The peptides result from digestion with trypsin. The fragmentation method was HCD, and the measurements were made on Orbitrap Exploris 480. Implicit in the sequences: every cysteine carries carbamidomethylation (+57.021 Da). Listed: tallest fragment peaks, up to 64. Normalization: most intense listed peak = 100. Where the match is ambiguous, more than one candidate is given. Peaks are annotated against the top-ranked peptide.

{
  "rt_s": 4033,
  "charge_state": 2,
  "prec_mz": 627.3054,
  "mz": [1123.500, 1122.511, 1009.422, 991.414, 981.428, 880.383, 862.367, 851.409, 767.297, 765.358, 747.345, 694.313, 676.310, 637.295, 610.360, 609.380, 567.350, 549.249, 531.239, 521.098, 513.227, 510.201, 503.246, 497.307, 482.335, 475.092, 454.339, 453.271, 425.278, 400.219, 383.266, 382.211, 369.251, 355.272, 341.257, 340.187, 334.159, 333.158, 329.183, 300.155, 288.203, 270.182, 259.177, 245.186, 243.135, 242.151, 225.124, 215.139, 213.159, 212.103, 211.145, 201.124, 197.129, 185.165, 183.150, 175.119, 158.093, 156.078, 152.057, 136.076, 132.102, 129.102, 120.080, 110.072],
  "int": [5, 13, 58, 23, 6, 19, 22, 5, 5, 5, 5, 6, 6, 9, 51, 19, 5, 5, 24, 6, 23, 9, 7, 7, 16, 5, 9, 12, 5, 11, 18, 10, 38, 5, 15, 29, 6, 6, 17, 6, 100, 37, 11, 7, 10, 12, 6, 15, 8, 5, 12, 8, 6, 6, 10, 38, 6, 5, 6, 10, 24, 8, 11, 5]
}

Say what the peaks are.
132.102 (y_1+), 245.186 (y_2+), 243.135 (b_2+), 637.295 (b_5+), 694.313 (b_6+), 765.358 (b_7+), 880.383 (b_8+), 1009.422 (b_9+), 1122.511 (b_10+), 225.124 (b_2-H2O+), 676.310 (b_6-H2O+), 747.345 (b_7-H2O+), 862.367 (b_8-H2O+), 991.414 (b_9-H2O+), 215.139 (a_2+), 981.428 (a_9+), 110.072 (imm. H)

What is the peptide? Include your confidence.
ELQEHGADELL 99%

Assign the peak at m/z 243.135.
Ion: b_2+. m/z: 243.135. Corresponds to the first 2 residues (EL), charge 1+.